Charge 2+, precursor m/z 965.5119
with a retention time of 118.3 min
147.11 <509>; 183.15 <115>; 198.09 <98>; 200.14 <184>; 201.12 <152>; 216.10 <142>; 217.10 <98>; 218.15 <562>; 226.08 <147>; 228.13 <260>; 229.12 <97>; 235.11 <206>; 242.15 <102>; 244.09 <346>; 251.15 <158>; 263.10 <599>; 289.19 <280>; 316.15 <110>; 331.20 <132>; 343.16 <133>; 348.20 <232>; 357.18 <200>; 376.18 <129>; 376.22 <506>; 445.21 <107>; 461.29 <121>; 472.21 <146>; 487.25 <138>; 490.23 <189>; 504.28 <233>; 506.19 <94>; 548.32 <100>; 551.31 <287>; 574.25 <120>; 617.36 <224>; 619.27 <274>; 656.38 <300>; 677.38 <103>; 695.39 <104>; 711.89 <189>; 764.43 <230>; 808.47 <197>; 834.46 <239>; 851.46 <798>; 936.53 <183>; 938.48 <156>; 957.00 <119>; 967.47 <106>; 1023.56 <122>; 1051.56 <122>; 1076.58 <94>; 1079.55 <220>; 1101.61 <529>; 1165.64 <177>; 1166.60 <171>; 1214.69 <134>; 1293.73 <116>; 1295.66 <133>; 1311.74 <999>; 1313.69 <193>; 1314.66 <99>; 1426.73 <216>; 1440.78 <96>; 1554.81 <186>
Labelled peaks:
147.11 y1
218.15 y2
289.19 y3
376.22 y4
504.28 y5
617.36 y6
764.43 y7
851.46 y8
1101.61 y10
551.31 y10^2
1214.69 y11
1311.74 y12
656.38 y12^2
1440.78 y13
834.46 y15^2
263.10 b2
376.18 b3
490.23 b4
619.27 b5
1079.55 b9
1426.73 b12
200.14 y2-18
201.12 y2-17
487.25 y5-17
1293.73 y12-18
711.89 y13-18^2
235.11 a2
1051.56 a9
957.00 prec-17^2
198.09 internal-QS-18
216.10 internal-QS
226.08 internal-NE-18
228.13 internal-LN
229.12 internal-DL
242.15 internal-LQ
244.09 internal-NE
251.15 internal-LH
343.16 internal-DLN
348.20 internal-PLH
357.18 internal-LNE
461.29 internal-PLHL
472.21 internal-DLNE
548.32 internal-PLHLS
695.39 internal-PLHLSF
Suggested sequence: FDLNEPLHLSFLQSAAK (prob. 0.99)
Precursor mass error: +5.0 ppm | Protein: Ubiquitin-like modifier-activating enzyme 6 (Uba6, Q8C7R4) | Species: Mus musculus | Neutral mass: 1929.009 Da | Residues whose order the peaks leave open: F1-D2, H8-L9

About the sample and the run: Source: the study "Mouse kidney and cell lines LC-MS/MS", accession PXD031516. The sample material stems from Mus musculus. Proteins were cut into peptides with trypsin. Ions fragmented via HCD.